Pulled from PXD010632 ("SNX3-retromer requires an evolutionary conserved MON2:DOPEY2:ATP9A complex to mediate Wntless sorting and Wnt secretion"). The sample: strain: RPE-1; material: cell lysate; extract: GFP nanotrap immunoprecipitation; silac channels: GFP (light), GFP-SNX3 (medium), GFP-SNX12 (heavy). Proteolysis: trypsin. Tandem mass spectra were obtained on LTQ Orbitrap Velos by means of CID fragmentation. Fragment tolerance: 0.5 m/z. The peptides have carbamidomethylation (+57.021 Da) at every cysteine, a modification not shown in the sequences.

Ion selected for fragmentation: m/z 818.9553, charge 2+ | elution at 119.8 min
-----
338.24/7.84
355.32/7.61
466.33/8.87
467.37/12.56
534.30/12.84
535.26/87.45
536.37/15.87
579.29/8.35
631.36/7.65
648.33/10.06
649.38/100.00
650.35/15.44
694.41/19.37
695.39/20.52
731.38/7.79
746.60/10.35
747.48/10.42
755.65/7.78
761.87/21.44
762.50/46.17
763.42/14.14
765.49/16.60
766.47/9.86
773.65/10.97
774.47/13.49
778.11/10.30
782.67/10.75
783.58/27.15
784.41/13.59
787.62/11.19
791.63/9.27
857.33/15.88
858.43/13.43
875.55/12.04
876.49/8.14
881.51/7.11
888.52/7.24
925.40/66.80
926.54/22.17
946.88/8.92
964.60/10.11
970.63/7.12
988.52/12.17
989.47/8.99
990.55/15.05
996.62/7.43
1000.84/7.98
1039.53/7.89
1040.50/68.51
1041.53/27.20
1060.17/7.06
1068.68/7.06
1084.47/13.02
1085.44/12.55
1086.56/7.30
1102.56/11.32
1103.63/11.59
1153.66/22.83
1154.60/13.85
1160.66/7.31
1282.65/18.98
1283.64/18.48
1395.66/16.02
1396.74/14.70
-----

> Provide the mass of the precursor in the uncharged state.
The value is 1635.896 Da, the product of (m/z − 1.00728) and 2.

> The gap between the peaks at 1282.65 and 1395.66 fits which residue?
Observed 113.01, residue mass 113.08, matched to leucine or isoleucine (L/I).

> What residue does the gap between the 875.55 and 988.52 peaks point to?
The step is 112.97; leucine or isoleucine (L/I) has residue mass 113.08 and matches it.

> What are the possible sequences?
1) QLIELDYLNPGSIR[+6.0201] (99%)

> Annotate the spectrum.
649.38 y(6)
535.26 y(5)
1040.50 y(9)
925.40 y(8)
762.50 y(7)
1041.53 y(9) iso1
1153.66 y(10)
926.54 y(8) iso1
695.39 b(6)-NH3
694.41 b(6)-H2O
1282.65 y(11)
1283.64 y(11) iso1
1395.66 y(12)
857.33 b(7)-H2O
536.37 y(5) iso1
650.35 y(6) iso1
1396.74 y(12) iso1
763.42 y(7) iso1
1154.60 y(10) iso1
1084.47 b(9)-H2O
467.37 b(4)-NH3
988.52 b(8)
875.55 b(7)
1102.56 b(9)
989.47 b(8) iso1
466.33 b(4)-H2O
579.29 b(5)-H2O
876.49 b(7) iso1
338.24 b(3)-NH3
631.36 y(6)-H2O
355.32 b(3)
970.63 b(8)-H2O

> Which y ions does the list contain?
y5, y6, y7, y8, y9, y10, y11 and y12.

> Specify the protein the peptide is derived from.
Probable ATP-dependent RNA helicase DDX20 (DDX20, Q9UHI6), residues 193 to 206.